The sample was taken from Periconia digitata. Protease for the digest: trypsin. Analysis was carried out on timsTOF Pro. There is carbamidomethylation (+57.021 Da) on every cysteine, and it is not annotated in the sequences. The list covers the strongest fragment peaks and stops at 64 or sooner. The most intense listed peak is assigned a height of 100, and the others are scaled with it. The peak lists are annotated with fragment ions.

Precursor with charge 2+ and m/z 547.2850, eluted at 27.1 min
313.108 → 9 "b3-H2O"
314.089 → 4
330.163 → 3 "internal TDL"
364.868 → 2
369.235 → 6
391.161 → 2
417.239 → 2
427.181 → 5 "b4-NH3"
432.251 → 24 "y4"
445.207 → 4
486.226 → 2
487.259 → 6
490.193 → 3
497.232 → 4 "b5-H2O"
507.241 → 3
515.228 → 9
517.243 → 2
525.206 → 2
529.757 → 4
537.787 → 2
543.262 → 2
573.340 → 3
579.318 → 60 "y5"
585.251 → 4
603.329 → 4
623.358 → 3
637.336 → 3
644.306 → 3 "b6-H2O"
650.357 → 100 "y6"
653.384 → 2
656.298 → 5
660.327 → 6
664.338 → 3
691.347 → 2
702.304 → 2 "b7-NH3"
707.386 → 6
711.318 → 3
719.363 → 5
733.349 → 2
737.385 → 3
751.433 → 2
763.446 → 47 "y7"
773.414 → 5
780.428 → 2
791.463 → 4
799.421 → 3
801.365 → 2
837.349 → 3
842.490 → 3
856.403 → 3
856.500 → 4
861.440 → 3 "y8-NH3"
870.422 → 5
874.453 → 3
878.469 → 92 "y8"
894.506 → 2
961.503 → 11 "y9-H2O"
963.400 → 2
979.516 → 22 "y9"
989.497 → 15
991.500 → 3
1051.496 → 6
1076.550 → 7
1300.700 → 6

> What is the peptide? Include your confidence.
NTDLAFGSLR [99%]

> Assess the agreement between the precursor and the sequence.
From the calculated m/z, 547.2855, an error of -0.8 ppm follows.

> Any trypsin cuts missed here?
Missed sites: 0.

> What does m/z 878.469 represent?
mz=878.469; ion=y8; description=the last 8 residues (DLAFGSLR), charge 1+

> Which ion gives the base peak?
m/z 650.357 represents y6, namely the last 6 residues (AFGSLR), charge 1+.